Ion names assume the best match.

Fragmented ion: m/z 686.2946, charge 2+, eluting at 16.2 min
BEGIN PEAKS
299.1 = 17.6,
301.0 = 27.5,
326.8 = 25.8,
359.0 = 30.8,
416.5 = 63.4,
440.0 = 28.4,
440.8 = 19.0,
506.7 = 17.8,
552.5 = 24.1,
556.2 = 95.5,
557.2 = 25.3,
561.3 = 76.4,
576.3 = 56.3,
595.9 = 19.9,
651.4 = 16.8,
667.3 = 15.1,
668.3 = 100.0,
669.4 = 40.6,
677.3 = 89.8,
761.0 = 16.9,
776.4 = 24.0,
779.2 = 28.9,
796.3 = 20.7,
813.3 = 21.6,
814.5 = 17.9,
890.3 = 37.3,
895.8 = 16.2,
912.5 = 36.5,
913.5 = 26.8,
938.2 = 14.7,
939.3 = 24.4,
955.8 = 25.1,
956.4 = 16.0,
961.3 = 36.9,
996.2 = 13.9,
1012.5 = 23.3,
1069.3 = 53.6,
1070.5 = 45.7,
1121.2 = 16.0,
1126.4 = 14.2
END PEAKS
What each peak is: 359.0 -> y3 | 416.5 -> y4 | 576.3 -> y5 | 776.4 -> y7 | 890.3 -> y8 | 961.3 -> y9 | 1121.2 -> y10 | 561.3 -> y10(2+) | 796.3 -> b7 | 956.4 -> b8 | 779.2 -> b7-NH3 | 938.2 -> b8-H2O | 939.3 -> b8-NH3 | 996.2 -> b9-NH3 | 677.3 -> p-H2O(2+)
Candidates:
#1 SYC[+57.0215]ANSLC[+57.0215]GPSR	99%
PTMs: carbamidomethylation on C3 and carbamidomethylation on C8; Chemical formula: C54H86N18O20S2; Calculated mass: 1370.5707 Da; Error: +2.9 ppm; Explained intensity: 42%; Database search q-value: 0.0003

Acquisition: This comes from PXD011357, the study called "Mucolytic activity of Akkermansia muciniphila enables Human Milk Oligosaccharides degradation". Source species: Akkermansia muciniphila ATCC BAA-835. Recorded for this sample: strain: Muc T (ATCC BAA-835); material: cells; genotype: wild type; medium: basal medium with 0.5% purified mucin; time: 15 h. Protease used: trypsin. The instrument was LTQ Orbitrap, and the fragmentation method was CID. The fragment scans are low resolution (about ±0.5 m/z).